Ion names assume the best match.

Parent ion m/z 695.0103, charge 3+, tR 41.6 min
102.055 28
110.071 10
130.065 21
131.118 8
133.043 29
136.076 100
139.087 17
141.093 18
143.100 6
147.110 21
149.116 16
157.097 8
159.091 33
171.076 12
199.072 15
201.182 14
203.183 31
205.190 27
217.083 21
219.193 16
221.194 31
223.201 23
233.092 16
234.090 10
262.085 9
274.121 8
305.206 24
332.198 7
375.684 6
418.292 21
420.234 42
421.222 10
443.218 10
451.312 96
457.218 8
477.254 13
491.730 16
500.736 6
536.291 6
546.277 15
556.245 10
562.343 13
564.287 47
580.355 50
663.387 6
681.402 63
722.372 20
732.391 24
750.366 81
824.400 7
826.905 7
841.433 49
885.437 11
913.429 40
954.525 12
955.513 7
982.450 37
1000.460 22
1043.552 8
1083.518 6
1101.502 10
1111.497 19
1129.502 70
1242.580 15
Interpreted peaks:
451.312,y1 +K[iTRAQ8plex]
580.355,y2 +E
681.402,y3 +T
841.433,y4 +C[Carbamidomethyl]
421.222,y4++
954.525,y5 +L
420.234,b1 +[iTRAQ8plex]-D
477.254,b2 +G
564.287,b3 +S
750.366,b4 +W
913.429,b5 +Y
1000.460,b6 +S
1129.502,b7 +E
1242.580,b8 +L
562.343,y2-H2O
663.387,y3-H2O
332.198,y3-H2O++
824.400,y4-NH3
546.277,b3-H2O
982.450,b6-H2O
1111.497,b7-H2O
536.291,a3
722.372,a4
885.437,a5
1101.502,a7
234.090,C[Carbamidomethyl]T-CO internal
262.085,C[Carbamidomethyl]T internal
274.121,LC[Carbamidomethyl] internal
102.055,immonium E
133.043,immonium C(cam)
136.076,immonium Y
159.091,immonium W
Sequence: [iTRAQ8plex]-DGSWYSELC[Carbamidomethyl]TEK[iTRAQ8plex]
How sure: near certain, 99%
Chemical formula: C77[13C]14H139N21[15N]2O30S
Monoisotopic mass: 2082.0189 Da
Protein: Putative macrophage mannose receptor 1-like (C7M84_018273, A0A423SHW6)
Residues: 269-280
Protein's organism: Penaeus vannamei

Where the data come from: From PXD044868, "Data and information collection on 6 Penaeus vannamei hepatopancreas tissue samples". Sample: Penaeus vannamei. The sample: material: hepatopancreas; treatment: white spot syndrome virus infection; time: 12 h post infection. Protease used: trypsin. These spectra were measured on Q Exactive HF.